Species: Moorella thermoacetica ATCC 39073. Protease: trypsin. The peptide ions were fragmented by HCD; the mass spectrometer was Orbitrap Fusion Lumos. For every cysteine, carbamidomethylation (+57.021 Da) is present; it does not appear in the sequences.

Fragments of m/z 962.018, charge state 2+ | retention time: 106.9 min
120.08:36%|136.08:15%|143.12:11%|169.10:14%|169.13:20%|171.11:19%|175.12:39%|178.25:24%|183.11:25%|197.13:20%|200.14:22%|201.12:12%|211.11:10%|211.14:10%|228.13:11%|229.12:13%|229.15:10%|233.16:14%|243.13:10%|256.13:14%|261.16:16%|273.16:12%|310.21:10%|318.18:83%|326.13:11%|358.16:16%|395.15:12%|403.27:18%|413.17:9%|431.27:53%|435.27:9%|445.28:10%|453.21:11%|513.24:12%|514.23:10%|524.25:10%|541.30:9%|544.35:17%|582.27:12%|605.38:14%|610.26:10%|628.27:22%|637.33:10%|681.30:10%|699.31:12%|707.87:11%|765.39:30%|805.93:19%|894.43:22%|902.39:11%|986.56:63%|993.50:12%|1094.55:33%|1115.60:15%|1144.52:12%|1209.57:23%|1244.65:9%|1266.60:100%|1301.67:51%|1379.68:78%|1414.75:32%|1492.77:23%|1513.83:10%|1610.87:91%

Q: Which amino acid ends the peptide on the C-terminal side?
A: The residue is arginine (R).

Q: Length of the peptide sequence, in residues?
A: The peptide has 18 residues.

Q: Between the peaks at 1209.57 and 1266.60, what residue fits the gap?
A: The gap equals 57.03 and corresponds to glycine (G), which has a residue mass of 57.02.

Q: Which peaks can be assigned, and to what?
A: y(1) (175.12) | y(3) (453.21) | y(4) (524.25) | y(5) (637.33) | y(7) (765.39) | y(8) (894.43) | y(9) (993.50) | y(10) (1094.55) | y(11) (1209.57) | y(12) (1266.60) | y(13) (1379.68) | y(14) (1492.77) | b(2) (171.11) | b(3) (318.18) | b(4) (431.27) | b(5) (544.35) | a(2) (143.12) | a(4) (403.27) | TV-18 internal (183.11) | TV internal (201.12) | VE-18 internal (211.11) | VE internal (229.12) | FL-28 internal (233.16) | FL internal (261.16) | imm. F (120.08) | imm. Y (136.08)

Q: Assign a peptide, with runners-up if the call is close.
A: AVFLIIGDTVEGALAYDR
Probability: 99%

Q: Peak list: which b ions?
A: b2, b3, b4 and b5.

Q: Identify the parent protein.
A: nicotinate phosphoribosyltransferase (Moth_1836, Q2RHF3), residues 193 to 210 (other genes whose proteins hold it: 1).

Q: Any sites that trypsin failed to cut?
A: None present.

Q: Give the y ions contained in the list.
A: y1, y3, y4, y5, y7, y8, y9, y10, y11, y12, y13 and y14.